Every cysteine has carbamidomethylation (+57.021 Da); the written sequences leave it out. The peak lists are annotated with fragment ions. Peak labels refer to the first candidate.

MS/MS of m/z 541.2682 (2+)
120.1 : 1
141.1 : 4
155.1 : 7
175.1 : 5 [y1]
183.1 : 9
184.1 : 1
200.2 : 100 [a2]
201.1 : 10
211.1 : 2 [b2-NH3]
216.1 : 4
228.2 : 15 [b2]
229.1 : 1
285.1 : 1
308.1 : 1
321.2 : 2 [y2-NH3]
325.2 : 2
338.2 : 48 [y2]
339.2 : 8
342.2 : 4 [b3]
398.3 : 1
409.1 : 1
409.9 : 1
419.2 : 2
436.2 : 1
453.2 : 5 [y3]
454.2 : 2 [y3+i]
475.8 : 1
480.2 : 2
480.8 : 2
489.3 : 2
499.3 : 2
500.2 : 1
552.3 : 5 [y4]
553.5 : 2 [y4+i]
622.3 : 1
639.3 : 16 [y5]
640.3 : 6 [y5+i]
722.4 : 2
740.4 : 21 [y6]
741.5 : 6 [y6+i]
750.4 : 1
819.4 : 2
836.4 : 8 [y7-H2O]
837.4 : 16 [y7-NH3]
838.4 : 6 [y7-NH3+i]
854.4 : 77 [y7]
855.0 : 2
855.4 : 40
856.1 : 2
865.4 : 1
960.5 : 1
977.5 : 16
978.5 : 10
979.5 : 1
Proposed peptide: NINTSVDYR 0.99
Share of listed intensity explained: 70%; Bond coverage: 7 of 8; Species: Nitrosopumilus maritimus; Stretches of unproven order: N1-I2

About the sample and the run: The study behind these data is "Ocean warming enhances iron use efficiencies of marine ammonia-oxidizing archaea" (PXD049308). Taxonomy: Nitrosopumilus maritimus SCM1. Sample details: strain: SCM1; material: whole cells; medium: trace metal clean medium with 1 mM ammonia. The enzyme used for digestion was trypsin. Instrument of acquisition: Orbitrap Fusion. The fragment scans are low resolution (about ±0.5 m/z).